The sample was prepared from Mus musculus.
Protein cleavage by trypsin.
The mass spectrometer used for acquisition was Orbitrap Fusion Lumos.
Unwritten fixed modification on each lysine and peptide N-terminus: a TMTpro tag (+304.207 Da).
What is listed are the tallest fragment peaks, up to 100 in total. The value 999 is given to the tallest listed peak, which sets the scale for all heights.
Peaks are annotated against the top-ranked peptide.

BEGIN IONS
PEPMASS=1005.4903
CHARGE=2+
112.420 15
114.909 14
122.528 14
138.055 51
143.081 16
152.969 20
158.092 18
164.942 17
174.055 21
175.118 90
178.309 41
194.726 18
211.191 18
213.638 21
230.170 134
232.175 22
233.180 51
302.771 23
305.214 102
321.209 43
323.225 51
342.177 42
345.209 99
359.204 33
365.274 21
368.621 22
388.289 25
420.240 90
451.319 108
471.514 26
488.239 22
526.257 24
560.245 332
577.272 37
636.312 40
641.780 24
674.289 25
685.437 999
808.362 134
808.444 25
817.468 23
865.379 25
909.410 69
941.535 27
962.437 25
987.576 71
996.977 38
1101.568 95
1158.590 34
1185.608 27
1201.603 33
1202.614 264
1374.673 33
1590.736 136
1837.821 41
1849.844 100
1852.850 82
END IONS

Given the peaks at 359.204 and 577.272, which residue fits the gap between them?
The two peaks differ by 218.068; this matches tryptophan (W) with dioxidation, residue mass 218.069.

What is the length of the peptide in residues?
The peptide is 15 residues long.

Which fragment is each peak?
- y_1, 175.118
- y_3, 359.204
- y_4, 577.272
- y_9, 1101.568
- y_10, 1202.614
- y_12, 1374.673
- y_14, 1590.736
- b_1, 420.240
- b_3, 636.312
- b_5, 808.362
- b_6, 909.410
- y_1-NH3, 158.092
- y_3-NH3, 342.177
- y_4-NH3, 560.245
- y_5-NH3, 674.289
- precursor-NH3²⁺, 996.977
- cleaved tag, 305.214

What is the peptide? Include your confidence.
DSEGDTPSLINW[+31.9898]PSR
ID confidence: strong

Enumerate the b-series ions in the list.
b1, b3, b5 and b6.

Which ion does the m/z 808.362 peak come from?
What appears at m/z 808.362 is b_5, namely the first 5 residues (DSEGD), charge 1+.